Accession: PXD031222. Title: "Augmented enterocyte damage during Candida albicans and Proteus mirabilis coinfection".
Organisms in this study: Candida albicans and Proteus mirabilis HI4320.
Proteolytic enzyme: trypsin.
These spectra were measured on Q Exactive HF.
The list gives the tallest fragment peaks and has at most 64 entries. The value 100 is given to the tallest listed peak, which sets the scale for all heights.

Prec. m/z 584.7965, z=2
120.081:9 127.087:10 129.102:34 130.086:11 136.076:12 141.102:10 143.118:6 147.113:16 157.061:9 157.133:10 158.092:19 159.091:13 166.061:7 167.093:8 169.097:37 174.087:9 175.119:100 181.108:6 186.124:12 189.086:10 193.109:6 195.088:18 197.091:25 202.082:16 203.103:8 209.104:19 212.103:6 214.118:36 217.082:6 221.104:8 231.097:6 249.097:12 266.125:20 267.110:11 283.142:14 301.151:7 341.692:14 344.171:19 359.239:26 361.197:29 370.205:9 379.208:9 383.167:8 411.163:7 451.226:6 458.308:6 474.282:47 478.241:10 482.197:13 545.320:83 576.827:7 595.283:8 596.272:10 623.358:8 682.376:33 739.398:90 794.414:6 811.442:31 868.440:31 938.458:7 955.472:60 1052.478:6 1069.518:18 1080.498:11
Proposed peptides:
* VNSEGHALWR 0.99
Mass error: -0.0 ppm
Matched intensity: 68%
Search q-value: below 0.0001
Protein's organism: Proteus mirabilis
Measured neutral mass: 1167.578 Da
Order not shown by the fragments: none
Fragment annotation: 158.09 = y(1)-NH3; 159.09 = W immonium; 167.09 = int(GH-CO); 174.09 = int(NS-CO); 175.12 = y(1); 181.11 = int(HA-CO); 186.12 = a(2); 189.09 = int(SE-CO); 195.09 = int(GH); 197.09 = b(2)-NH3; 202.08 = int(NS); 209.10 = int(HA); 214.12 = b(2); 217.08 = int(SE); 266.13 = int(GHA); 283.14 = b(3)-H2O; 301.15 = b(3); 341.69 = y(5)++; 344.17 = y(2)-NH3; 361.20 = y(2); 370.21 = y(6)++; 379.21 = int(GHAL); 411.16 = int(SEGH); 474.28 = y(3); 478.24 = y(8)++; 545.32 = y(4); 682.38 = y(5); 739.40 = y(6); 868.44 = y(7); 955.47 = y(8); 1069.52 = y(9)